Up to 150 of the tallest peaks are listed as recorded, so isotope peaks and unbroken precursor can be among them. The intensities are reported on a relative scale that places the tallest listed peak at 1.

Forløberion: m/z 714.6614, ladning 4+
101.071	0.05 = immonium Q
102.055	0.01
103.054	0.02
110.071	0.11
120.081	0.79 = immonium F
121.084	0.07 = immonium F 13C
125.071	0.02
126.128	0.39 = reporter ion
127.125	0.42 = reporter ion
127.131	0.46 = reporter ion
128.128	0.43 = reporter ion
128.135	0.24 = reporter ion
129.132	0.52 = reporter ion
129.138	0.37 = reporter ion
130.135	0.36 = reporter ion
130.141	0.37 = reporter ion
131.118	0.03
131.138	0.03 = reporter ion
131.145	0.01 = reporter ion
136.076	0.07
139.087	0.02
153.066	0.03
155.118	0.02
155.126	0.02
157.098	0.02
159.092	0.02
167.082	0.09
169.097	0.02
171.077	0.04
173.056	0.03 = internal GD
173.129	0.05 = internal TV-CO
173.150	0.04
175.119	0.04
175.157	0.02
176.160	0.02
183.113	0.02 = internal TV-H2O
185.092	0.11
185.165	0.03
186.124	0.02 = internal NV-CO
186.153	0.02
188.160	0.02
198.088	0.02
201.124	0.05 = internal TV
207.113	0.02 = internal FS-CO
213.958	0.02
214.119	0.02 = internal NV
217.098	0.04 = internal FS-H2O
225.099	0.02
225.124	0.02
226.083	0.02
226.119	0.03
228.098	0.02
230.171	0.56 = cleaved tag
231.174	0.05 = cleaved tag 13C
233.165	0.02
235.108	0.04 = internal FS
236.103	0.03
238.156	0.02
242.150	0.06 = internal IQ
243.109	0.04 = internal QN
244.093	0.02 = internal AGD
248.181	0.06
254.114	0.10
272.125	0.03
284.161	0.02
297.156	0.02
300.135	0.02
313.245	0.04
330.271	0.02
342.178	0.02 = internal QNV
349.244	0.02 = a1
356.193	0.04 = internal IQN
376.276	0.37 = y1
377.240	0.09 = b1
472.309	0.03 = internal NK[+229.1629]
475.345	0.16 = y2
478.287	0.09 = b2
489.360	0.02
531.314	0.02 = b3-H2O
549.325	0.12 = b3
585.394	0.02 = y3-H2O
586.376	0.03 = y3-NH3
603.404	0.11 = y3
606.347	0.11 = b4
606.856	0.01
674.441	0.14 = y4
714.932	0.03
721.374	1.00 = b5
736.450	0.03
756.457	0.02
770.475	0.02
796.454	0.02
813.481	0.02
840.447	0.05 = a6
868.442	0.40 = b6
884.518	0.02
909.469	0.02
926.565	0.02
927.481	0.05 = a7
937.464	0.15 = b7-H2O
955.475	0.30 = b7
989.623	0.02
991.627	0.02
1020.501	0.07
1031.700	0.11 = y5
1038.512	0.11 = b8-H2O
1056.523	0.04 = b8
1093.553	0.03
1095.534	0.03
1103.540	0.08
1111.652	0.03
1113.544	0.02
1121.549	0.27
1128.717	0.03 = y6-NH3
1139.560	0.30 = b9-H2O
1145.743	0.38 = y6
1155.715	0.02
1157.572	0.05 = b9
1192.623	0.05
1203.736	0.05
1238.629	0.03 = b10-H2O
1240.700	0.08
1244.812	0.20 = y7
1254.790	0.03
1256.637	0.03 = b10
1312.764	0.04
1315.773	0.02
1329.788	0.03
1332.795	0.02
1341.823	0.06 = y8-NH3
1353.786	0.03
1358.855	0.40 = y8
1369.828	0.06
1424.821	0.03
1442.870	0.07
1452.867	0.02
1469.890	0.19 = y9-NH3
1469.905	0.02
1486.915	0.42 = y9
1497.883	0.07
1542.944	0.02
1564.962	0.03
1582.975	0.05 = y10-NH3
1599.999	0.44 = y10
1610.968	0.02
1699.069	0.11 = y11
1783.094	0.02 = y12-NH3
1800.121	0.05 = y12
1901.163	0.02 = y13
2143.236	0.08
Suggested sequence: [+229.1629]-FTAGDFSTTVIQNVNK[+229.1629]AQVK[+229.1629], 99%
PTMs: a TMT 6/10/11-plex tag on the N-terminus, a TMT 6/10/11-plex tag on K16 and a TMT 6/10/11-plex tag on K20
Theoretical neutral mass: 2854.6161 Da
Precursor mass error: +0.1 ppm
Matched intensity: 80%
Bonds covered: 19 of 19
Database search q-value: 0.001
From protein: V-type proton ATPase subunit D (ATP6V1D, Q9Y5K8)
Species: Homo sapiens

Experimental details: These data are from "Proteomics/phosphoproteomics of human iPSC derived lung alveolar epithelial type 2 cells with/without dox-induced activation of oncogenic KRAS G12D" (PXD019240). The sample analysed here came from Homo sapiens. enzyme=trypsin. The data come from Q Exactive HF-X. Fragments with a clear isotope pattern were recalculated as singly charged ions.